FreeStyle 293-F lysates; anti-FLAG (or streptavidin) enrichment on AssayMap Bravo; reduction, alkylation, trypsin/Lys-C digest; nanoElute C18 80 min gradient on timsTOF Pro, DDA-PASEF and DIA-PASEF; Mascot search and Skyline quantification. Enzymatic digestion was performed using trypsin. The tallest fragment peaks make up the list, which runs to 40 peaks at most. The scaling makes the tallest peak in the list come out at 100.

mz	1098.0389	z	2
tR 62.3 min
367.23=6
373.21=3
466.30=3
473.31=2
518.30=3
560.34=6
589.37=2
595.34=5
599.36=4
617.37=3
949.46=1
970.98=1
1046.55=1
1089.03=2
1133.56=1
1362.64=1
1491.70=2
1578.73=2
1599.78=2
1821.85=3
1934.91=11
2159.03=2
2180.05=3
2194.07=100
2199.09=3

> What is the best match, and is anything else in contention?
FIIGSVSEDNSEDEISNLVK
Estimated probability: 0.99

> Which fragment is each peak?
y4 473.31
y5 560.34
y9 1046.55
y10 1133.56
y12 1362.64
y13 1491.70
y14 1578.73
y17 1821.85
y18 1934.91
b5 518.30
b6 617.37
b6-H2O 599.36
a6 589.37
prec-H2O^2 1089.03

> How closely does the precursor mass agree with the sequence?
The error is -0.4 ppm, given a calculated m/z of 1098.0393.

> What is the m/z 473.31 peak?
At m/z 473.31: y4, corresponding to the last 4 residues (NLVK), charge 1+.